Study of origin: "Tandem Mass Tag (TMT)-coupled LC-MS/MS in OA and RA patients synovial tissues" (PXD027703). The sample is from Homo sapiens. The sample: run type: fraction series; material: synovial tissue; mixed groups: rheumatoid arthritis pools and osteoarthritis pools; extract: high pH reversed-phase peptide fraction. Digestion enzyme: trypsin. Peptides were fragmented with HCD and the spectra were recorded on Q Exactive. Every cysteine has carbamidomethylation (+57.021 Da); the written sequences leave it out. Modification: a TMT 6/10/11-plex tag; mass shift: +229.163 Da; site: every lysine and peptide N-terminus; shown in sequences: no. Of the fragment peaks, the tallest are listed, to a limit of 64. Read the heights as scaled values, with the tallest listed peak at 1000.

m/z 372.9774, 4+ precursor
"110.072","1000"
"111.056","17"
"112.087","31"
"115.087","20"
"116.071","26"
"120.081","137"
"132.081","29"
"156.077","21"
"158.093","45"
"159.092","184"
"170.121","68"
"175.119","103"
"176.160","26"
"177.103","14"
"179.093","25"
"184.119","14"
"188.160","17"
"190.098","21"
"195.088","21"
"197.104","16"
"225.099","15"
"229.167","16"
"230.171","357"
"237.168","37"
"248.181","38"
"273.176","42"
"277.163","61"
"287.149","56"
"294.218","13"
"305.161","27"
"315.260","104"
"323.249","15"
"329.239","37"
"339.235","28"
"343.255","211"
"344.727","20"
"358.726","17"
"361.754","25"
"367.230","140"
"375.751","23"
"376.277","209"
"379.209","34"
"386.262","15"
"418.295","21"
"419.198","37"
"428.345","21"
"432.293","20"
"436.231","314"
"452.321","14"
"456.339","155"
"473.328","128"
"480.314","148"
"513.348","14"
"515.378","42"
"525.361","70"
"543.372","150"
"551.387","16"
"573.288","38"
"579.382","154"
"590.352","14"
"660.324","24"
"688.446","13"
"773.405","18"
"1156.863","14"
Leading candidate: HLVHWNPK
Confidence: 0.98
Competing matches: none
Elemental formula: C65[13C]8H111N17[15N]2O14; Precursor mass error: +2.5 ppm; Bond coverage: 6 of 7; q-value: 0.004; From protein: Carbonic anhydrase 3 (CA3, P07451); Residues: 119-126; Observed mass: 1487.880 Da; Order not fixed by the main ion series: W5-N6
Fragment matches: 110.072: immonium H, 159.092: immonium W, 184.119: b1++, 230.171: cleaved tag, 237.168: y2++, 339.235: a1, 358.726: b4++, 367.230: b1, 376.277: y1, 452.321: a2, 473.328: y2, 480.314: b2, 551.387: a3, 579.382: b3